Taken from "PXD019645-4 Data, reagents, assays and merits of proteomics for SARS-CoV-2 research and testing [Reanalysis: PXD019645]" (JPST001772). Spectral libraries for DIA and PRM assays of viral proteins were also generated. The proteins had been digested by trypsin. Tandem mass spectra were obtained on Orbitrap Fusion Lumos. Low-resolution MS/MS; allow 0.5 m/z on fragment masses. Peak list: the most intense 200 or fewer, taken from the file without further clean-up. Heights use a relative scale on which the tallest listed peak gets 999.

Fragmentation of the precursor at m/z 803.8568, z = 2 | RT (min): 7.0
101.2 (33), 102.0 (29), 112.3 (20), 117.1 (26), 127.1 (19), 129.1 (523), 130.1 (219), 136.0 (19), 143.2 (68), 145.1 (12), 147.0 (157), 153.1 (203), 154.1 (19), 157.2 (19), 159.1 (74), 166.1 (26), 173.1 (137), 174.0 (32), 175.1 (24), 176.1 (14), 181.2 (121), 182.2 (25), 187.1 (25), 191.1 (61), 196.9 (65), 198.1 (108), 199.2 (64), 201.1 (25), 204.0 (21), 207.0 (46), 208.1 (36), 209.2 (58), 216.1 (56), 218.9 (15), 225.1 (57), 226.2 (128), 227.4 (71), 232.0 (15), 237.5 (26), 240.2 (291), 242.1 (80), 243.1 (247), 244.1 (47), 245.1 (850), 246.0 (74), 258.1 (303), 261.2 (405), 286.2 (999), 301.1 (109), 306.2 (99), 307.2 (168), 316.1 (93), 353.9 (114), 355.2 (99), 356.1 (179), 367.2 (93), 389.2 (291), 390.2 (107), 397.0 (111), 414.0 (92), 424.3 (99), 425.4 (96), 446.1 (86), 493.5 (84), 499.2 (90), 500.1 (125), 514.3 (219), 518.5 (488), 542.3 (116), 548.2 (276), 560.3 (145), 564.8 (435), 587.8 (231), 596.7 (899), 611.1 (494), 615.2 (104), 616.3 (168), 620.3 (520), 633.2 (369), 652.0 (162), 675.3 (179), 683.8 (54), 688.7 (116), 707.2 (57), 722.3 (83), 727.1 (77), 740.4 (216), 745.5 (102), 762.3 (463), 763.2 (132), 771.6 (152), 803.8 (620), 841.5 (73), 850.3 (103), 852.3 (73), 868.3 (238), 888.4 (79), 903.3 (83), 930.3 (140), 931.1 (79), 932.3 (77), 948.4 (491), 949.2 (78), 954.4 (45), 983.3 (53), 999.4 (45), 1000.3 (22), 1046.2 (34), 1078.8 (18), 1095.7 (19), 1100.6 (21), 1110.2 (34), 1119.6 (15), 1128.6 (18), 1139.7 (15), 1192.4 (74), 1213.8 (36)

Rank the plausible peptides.
* DGIEPM(ox)WEDEKNK, 0.99

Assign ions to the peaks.
y1-H2O+ at 129.1 | a2+ at 145.1 | y1+ at 147.0 | imm W at 159.1 | b2+ at 173.1 | y2-H2O+ at 243.1 | a3+ at 258.1 | y2+ at 261.2 | b3+ at 286.2 | y3+ at 389.2 | y3+ isotope at 390.2 | y4+ at 518.5 | y8++ at 548.2 | y9++ at 596.7 | y5-NH3+ at 616.3 | y5+ at 633.2 | y6+ at 762.3 | y6+ isotope at 763.2 | y7+ at 948.4 | y7+ isotope at 949.2 | y9+ at 1192.4

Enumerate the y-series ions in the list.
y1, y2, y3, y4, y5, y6, y7, y8 and y9.